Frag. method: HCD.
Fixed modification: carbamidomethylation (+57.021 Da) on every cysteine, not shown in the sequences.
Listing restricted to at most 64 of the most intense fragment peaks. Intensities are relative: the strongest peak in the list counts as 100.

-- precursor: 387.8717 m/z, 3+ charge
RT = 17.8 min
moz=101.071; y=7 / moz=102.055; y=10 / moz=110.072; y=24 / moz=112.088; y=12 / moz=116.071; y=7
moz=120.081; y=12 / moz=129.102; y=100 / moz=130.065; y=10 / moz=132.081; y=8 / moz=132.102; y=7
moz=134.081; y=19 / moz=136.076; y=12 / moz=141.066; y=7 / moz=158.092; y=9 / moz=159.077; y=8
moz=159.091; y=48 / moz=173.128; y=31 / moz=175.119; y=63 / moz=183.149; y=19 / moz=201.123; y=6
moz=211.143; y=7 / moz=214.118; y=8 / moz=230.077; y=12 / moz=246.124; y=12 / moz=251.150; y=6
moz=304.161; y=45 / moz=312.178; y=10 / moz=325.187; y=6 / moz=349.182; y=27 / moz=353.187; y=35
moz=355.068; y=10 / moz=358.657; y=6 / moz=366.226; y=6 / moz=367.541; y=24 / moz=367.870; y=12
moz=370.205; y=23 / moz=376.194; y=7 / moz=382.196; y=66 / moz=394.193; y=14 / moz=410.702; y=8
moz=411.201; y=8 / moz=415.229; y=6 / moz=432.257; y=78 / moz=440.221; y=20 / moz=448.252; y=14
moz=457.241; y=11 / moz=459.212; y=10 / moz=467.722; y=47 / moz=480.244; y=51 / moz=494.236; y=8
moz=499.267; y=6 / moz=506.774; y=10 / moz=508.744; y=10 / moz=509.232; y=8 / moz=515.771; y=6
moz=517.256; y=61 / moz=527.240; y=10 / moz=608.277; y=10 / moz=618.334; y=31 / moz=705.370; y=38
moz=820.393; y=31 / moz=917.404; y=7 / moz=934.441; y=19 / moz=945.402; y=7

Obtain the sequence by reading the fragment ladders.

Taking the precursor at m/z 387.8717 with its charge of 3+, we get a neutral mass of 1160.593 Da.

For the y series, read from the C-terminus and start from water plus a proton (19.018):
y1 175.119: +156.101 = R
y2 304.161: +129.042 = E
y3 432.257: +128.096 = K
y4 618.334: +186.077 = W
y5 705.370: +87.036 = S
y6 820.393: +115.023 = D
y7 934.441: +114.048 = N
Subtract the last y ion from the whole peptide (MH+): 227.16 = a gap (could be K + V, in either order)

Sequence with mass gaps: [gap 227.16]NDSWKER.

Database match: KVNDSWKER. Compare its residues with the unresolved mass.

227.16 = KV (calculated 227.163)
The peptide's calculated mass is 1160.594 Da.

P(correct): 0.99
Peaks accounted for:
Imm-E 102.055
Imm-R-NH3 112.088
y1-NH3+ 158.092
Imm-W 159.091
y1+ 175.119
b2-NH3+ 211.143
int. VN 214.118
int. ND 230.077
y2+ 304.161
b3-NH3+ 325.187
y5++ 353.187
p-NH3+++ 382.196
y6++ 410.702
y6++ M+1 411.201
y3-NH3+ 415.229
y3+ 432.257
b4+ 457.241
y7-NH3++ 459.212
y7++ 467.722
y8-NH3++ 508.744
y8++ 517.256
b5-NH3+ 527.240
y4+ 618.334
y5+ 705.370
y6+ 820.393
y7-NH3+ 917.404
y7+ 934.441